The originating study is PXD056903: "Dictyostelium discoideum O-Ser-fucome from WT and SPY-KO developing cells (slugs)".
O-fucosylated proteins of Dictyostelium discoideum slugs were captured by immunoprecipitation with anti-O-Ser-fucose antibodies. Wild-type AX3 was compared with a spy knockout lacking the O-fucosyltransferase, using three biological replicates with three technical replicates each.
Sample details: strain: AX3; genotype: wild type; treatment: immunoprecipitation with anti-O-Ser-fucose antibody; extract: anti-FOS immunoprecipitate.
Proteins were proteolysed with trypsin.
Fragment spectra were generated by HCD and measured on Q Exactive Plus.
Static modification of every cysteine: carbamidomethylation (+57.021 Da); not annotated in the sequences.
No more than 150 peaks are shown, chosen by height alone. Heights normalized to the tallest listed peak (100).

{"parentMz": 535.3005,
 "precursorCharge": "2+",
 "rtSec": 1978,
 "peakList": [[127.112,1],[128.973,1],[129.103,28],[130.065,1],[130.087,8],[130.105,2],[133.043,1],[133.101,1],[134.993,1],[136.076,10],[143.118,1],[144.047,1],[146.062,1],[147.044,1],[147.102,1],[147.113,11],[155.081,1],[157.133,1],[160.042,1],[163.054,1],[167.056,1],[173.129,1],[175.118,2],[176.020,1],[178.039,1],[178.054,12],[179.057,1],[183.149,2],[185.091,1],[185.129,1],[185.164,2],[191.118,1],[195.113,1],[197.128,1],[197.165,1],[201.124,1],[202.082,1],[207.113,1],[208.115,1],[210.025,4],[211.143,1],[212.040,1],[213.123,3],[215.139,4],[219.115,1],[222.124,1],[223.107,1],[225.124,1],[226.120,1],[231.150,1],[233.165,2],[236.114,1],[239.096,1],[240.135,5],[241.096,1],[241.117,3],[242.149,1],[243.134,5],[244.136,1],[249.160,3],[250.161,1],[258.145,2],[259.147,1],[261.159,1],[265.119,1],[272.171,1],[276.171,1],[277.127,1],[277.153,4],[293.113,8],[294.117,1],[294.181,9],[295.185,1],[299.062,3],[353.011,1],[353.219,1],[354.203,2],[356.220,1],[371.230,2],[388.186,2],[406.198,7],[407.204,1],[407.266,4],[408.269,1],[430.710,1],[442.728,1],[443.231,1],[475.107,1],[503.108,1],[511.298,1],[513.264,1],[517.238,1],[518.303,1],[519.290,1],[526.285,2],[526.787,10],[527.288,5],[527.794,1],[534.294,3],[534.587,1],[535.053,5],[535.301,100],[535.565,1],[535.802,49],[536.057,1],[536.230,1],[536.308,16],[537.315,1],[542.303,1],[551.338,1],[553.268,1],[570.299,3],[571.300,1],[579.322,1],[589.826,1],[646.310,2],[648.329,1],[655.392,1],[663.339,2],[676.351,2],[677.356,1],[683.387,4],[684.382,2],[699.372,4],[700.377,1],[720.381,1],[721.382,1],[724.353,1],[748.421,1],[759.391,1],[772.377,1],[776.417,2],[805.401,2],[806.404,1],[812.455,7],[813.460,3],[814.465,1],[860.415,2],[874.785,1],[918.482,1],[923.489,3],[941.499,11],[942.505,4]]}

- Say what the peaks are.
  y1-H2O (129.103) | y1-NH3 (130.087) | y1-H2O isotope (130.105) | imm(Y) (136.076) | y1 (147.113) | int EL-CO (215.139) | int EL-H2O (225.124) | int LF-CO (233.165) | b2-H2O (240.135) | b2-NH3 (241.117) | int EL (243.134) | int EL isotope (244.136) | b2 (258.145) | b2 isotope (259.147) | int LF (261.159) | int YE-CO (265.119) | y2-H2O (276.171) | y2-NH3 (277.153) | int YE (293.113) | int YE isotope (294.117) | y2 (294.181) | y2 isotope (295.185) | b3-H2O (353.219) | b3-NH3 (354.203) | b3 (371.230) | int ELY-H2O (388.186) | int ELY (406.198) | int ELY isotope (407.204) | y3 (407.266) | y3 isotope (408.269) | y4-H2O (518.303) | p-NH3(2+) (526.787) | p-NH3(2+) isotope (527.288) | p-NH3(2+) 2nd isotope (527.794) | p(2+) (535.301) | p(2+) isotope (535.802) | p(2+) 2nd isotope (536.308) | int YELF (553.268) | b5-NH3 (646.310) | b5 (663.339) | y5 (699.372) | y5 isotope (700.377) | a6 (748.421) | b6-NH3 (759.391) | b6 (776.417) | y6 (812.455) | y6 isotope (813.460) | y6 2nd isotope (814.465) | b7 (923.489) | y7 (941.499) | y7 isotope (942.505)

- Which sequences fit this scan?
  KELYELFK
Assignment confidence: very high, 99%

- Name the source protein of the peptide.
  Calcium-binding protein 4a (cbpD1, Q54RF4), residues 33 to 40.

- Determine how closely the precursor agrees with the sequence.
  Theory gives m/z 535.3001; the error is then +0.8 ppm.